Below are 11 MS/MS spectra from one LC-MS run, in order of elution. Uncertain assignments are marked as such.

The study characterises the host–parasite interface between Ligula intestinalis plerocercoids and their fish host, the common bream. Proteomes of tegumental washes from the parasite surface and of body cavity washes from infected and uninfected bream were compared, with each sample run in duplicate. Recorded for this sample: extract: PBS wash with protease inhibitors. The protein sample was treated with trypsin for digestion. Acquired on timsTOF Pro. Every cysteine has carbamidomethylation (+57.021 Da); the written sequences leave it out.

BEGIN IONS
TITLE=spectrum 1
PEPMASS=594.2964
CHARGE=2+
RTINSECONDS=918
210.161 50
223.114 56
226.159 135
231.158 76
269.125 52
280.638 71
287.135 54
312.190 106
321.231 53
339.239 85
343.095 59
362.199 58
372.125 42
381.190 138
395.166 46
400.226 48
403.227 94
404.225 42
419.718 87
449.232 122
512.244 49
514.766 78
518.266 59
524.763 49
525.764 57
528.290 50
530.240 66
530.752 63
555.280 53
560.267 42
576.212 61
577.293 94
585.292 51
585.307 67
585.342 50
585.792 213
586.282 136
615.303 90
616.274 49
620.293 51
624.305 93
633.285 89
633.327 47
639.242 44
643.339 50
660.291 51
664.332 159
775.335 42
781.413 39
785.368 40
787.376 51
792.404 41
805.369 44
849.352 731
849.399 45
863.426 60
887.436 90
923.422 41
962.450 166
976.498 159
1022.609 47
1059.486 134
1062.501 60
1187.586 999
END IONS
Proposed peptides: unidentified

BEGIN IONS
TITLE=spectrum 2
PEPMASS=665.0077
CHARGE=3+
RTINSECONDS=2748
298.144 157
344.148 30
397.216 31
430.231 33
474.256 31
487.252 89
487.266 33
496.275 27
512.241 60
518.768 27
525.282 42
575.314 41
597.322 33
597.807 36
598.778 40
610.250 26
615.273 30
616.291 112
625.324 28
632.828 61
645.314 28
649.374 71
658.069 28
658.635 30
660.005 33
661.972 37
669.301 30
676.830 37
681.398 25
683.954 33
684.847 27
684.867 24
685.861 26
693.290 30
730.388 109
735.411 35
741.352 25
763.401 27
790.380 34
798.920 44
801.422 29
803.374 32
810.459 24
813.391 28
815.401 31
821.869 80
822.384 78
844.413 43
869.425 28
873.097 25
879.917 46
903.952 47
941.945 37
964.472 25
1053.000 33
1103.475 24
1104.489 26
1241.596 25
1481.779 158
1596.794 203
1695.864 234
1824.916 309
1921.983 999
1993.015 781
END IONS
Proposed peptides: unknown

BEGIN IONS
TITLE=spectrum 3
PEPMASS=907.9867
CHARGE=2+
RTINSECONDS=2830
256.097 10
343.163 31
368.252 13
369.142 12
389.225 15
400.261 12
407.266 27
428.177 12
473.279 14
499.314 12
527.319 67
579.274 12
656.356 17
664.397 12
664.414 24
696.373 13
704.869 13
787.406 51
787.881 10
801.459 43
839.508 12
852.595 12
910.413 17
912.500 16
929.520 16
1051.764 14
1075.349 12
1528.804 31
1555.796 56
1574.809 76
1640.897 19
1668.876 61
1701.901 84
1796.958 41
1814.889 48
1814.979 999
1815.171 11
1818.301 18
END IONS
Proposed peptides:
#1 LKGE[+14.0157]AMD[+14.0157]LQHGSLFLK: 55%
#2 LK[+14.0157]GE[+14.0157]AMDLQHGSLFLK: 15%
Localization is not certain.
Peak labels (top candidate): y3 = 407.266, y6 = 664.397, b13++ = 704.869, y14++ = 787.406, y7 = 801.459, y8-NH3 = 912.500, y8 = 929.520, b14 = 1555.796, b15 = 1668.876, y15 = 1701.901, precursor = 1814.979

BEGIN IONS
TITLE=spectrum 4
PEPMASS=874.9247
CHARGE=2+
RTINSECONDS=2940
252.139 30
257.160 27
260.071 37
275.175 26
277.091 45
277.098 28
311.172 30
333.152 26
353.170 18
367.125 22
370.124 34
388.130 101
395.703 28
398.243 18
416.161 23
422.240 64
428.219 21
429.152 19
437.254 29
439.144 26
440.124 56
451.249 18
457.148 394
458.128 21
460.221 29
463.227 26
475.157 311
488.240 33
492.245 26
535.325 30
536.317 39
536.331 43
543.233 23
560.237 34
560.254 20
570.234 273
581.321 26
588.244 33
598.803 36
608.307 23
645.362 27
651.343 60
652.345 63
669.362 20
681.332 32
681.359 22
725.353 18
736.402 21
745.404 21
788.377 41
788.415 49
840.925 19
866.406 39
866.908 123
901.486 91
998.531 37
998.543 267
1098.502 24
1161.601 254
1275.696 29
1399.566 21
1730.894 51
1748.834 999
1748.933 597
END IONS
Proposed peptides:
#1 [+27.9949]-ACQSIYPLHDVYVR: 90%
Modifications: formylation on the N-terminus
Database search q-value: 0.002
Peak labels: y2-NH3 = 257.160, b2 = 260.071, b3-H2O = 370.124, b3 = 388.130, y3 = 437.254, y7++ = 451.249, b4-H2O = 457.148, b4-NH3 = 458.128, internal-PLHD = 463.227, b4 = 475.157, internal-QSIY = 492.245, y4 = 536.317, b5-H2O = 570.234, b5 = 588.244, y5 = 651.343, y11++ = 681.359, y12-H2O++ = 736.402, y12++ = 745.404, y6 = 788.415, precursor-NH3++ = 866.406, y7 = 901.486, y8 = 998.543, b9 = 1098.502, y9 = 1161.601, precursor = 1748.834

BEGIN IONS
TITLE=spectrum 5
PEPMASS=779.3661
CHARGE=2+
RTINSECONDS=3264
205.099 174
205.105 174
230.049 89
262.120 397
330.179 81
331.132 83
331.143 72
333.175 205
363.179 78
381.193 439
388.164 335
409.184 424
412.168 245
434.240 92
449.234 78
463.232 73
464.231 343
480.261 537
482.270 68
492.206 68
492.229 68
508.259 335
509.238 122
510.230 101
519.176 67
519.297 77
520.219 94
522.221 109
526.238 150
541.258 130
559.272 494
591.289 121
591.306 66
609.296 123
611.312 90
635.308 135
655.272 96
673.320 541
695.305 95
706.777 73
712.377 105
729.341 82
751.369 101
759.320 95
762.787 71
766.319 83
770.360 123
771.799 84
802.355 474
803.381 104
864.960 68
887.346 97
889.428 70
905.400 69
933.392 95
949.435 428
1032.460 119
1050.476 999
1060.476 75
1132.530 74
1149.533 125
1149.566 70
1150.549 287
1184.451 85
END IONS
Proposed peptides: unassigned

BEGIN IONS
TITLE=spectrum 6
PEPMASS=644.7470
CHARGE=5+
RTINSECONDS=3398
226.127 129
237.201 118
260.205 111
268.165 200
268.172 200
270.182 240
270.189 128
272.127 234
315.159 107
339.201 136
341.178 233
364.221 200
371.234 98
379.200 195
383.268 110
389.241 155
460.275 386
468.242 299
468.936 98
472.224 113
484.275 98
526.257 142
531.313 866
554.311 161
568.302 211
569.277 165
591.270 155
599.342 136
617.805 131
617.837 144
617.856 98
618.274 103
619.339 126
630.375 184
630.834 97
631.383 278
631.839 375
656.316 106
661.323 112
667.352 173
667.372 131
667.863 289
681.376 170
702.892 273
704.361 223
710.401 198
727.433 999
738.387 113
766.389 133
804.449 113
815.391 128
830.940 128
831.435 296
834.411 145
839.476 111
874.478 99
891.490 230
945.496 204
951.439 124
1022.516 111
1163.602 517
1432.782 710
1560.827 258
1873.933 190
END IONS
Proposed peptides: none found

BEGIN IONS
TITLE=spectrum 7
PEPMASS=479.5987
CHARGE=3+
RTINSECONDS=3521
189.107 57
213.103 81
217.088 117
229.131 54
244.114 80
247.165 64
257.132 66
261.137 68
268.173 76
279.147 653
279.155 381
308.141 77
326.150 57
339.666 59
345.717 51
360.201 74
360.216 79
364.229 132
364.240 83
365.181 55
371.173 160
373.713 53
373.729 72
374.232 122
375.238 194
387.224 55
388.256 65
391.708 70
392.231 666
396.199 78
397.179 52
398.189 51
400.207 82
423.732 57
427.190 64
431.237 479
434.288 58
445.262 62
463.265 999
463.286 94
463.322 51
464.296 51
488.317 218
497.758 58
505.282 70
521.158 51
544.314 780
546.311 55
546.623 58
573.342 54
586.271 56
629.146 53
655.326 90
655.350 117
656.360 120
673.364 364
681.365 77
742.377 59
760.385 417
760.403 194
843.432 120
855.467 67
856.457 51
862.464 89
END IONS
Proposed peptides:
#1 [+27.9949]-HLLALTSELANAR: 90%
Modifications: formylation on the N-terminus
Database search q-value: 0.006
Peak labels: y2-NH3 = 229.131, b2-H2O = 261.137, b2 = 279.147, y3 = 360.201, a3 = 364.229, b7-H2O++ = 373.713, b3 = 392.231, y4 = 431.237, b4-H2O = 445.262, b4 = 463.265, y5 = 544.314, y6-H2O = 655.350, y6 = 673.364, y7-H2O = 742.377, y7 = 760.403, y8-H2O = 843.432

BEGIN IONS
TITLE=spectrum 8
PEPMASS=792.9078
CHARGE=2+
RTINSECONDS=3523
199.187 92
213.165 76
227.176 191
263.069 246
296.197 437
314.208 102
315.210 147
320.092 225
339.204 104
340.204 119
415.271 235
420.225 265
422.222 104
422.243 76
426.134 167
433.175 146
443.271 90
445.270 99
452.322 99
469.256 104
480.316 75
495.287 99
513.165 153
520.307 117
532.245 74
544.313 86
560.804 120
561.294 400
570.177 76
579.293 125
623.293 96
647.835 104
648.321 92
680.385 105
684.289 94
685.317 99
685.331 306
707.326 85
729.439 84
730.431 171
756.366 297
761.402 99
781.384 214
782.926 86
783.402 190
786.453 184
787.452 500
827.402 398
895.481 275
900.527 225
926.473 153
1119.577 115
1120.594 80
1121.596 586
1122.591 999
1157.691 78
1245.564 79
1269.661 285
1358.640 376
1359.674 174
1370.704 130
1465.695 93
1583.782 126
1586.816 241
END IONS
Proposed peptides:
#1 IIIGM[+15.9949]DVAAS[+27.9949]EFFK: 30%
Peak labels: b2 = 227.176, b5 = 544.313, y11++ = 623.293, y5 = 685.317, y6 = 756.366, y7 = 827.402, y8 = 926.473, y11 = 1245.564, y12 = 1358.640

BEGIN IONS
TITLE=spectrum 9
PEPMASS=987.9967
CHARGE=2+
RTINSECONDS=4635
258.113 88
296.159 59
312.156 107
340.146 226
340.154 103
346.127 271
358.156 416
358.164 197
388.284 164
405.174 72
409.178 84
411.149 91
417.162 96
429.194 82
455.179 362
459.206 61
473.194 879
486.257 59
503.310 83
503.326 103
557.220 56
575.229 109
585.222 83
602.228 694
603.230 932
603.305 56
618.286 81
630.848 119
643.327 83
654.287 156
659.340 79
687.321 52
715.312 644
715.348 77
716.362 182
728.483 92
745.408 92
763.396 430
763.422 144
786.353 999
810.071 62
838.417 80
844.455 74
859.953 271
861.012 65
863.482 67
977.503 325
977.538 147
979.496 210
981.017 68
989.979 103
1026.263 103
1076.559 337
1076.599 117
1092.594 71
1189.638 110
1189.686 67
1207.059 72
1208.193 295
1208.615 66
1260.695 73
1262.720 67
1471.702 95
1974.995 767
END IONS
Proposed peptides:
#1 [+27.9949]-DLTDELALVDVMEDKLK: 90%
Modifications: formylation on the N-terminus
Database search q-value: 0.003
Peak labels: b3-H2O = 340.154, internal-TDE = 346.127, b3 = 358.164, y3 = 388.284, b4-H2O = 455.179, internal-LTDE = 459.206, b4 = 473.194, internal-EDKL = 486.257, y4 = 503.326, b5 = 602.228, y11++ = 630.848, a6 = 687.321, b6 = 715.312, y6 = 763.396, b7 = 786.353, y7-H2O = 844.455, y15++ = 859.953, y8 = 977.503, precursor-NH3++ = 979.496, y9 = 1076.559, y10 = 1189.638, y11 = 1260.695, precursor = 1974.995

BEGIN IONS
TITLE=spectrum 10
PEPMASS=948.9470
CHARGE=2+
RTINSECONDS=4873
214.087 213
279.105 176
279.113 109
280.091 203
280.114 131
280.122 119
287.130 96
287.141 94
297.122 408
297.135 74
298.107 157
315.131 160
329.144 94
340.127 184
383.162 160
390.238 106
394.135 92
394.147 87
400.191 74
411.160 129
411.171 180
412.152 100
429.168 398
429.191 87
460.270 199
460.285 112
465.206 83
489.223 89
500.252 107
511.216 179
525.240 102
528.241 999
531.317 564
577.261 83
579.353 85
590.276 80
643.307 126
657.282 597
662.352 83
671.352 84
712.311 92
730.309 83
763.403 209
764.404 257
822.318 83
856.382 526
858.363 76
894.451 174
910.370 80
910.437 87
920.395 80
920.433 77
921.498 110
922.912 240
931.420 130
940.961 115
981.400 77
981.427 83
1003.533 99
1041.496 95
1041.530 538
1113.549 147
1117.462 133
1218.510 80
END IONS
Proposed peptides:
#1 [+27.9949]-NATNVEQAFMTMAAEIK: 90%
Modifications: formylation on the N-terminus
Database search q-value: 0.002
Peak labels: internal-FM = 279.113, a3 = 287.130, b3-H2O = 297.122, b3-NH3 = 298.107, b3 = 315.131, internal-EQA = 329.144, b4-H2O = 411.160, b4-NH3 = 412.152, b4 = 429.168, y4 = 460.270, b5-NH3 = 511.216, b5 = 528.241, y5 = 531.317, b6 = 657.282, y6 = 662.352, y7 = 763.403, b8 = 856.382, y8 = 894.451, y9 = 1041.496, b10-NH3 = 1117.462, b11-NH3 = 1218.510

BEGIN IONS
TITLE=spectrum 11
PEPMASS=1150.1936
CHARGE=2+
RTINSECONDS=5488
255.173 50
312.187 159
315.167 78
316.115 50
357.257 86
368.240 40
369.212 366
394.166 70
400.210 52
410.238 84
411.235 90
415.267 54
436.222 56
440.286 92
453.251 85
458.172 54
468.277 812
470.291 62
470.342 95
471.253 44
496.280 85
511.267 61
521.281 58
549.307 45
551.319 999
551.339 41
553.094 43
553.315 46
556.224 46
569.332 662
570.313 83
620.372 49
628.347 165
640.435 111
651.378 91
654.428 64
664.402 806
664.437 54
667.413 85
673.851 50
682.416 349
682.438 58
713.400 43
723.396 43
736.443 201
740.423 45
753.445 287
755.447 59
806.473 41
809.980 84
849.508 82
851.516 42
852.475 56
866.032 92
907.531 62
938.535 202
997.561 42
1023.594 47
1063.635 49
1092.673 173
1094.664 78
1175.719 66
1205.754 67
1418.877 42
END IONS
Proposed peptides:
#1 [+27.9949]-LLGGVTIAQGGVLPNIQAVLLPK: 90%
Modifications: formylation on the N-terminus
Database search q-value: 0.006
Peak labels: b2 = 255.173, b3 = 312.187, internal-GGVT = 315.167, b4 = 369.212, a5 = 440.286, b5 = 468.277, y4 = 470.342, b6-H2O = 551.319, b6 = 569.332, y6 = 640.435, b7-H2O = 664.402, b7 = 682.416, b8 = 753.445, y17++ = 866.032, y18-H2O++ = 907.531, b10 = 938.535, y10 = 1092.673, y11 = 1205.754, y14 = 1418.877